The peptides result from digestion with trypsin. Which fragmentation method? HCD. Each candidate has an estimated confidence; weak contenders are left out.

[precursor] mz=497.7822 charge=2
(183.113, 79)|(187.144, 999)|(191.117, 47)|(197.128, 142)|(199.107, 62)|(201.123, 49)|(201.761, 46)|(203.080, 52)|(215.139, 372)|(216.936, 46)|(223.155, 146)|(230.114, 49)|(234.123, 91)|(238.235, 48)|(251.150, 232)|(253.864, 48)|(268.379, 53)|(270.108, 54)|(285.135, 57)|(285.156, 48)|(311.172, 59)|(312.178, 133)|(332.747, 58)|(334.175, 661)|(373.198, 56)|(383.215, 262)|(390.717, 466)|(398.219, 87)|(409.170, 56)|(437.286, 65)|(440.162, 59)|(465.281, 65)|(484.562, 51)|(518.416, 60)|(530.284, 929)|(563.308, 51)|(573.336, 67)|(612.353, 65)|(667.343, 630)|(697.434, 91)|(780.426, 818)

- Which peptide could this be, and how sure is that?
  TILHFAHR
Assignment confidence: 99%

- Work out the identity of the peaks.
  187.144: a(2), 197.128: b(2)-H2O, 215.139: b(2), 223.155: int. LH-CO, 251.150: int. LH, 285.135: int. HF, 312.178: y(2), 334.175: y(5)++, 383.215: y(3), 390.717: y(6)++, 398.219: int. LHF, 437.286: a(4), 465.281: b(4), 530.284: y(4), 612.353: b(5), 667.343: y(5), 780.426: y(6)